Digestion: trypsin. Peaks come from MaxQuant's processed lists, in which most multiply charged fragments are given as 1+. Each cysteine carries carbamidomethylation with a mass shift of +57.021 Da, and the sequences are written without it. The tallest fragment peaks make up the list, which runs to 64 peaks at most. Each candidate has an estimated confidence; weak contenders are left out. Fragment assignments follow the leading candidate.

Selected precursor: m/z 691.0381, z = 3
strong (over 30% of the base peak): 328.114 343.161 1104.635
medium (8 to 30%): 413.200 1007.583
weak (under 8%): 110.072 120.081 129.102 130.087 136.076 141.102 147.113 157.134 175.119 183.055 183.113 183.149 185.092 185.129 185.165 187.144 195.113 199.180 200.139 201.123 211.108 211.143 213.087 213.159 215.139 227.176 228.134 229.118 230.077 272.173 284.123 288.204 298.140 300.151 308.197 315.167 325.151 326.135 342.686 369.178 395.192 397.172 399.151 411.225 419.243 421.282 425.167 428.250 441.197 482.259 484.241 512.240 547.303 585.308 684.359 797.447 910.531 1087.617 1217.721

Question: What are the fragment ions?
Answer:
mz,ion
175.12,y1 +R
288.20,y2 +L
419.24,y3 +M
547.30,y4 +Q
684.36,y5 +H
342.69,y5^2
797.45,y6 +I
910.53,y7 +L
1007.58,y8 +P
1104.64,y9 +P
1217.72,y10 +I
228.13,b2 +IN
343.16,b3 +D
1087.62,y9-NH3
211.11,b2-NH3
325.15,b3-H2O
326.14,b3-NH3
200.14,a2
315.17,a3
157.13,LA-CO internal
183.15,IP-CO internal
185.09,PD-CO internal
185.13,LA internal
195.11,PP internal
199.18,LI-CO internal
201.12,DL-CO internal
211.14,IP internal
213.09,PD internal
227.18,LI internal
229.12,DL internal
230.08,ND internal
284.12,APD internal
308.20,IPP internal
328.11,PDD internal
399.15,APDD internal
421.28,IPPL internal
441.20,PDDI internal
110.07,H immonium

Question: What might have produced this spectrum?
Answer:
#1 INDLAPDDIPPLIHQMLR [almost certain, 99%]

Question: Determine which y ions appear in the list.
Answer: y1, y2, y3, y4, y5, y6, y7, y8, y9 and y10.

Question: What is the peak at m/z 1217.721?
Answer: That's y10 at m/z 1217.721, in other words the last 10 residues (IPPLIHQMLR), charge 1+.

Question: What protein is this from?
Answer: Fanconi anemia group I protein homolog isoform X1 (LOC118264521, A0A9R0F3L4, Spodoptera frugiperda), residues 205 to 222; the same sequence is also encoded elsewhere (other genes: 1).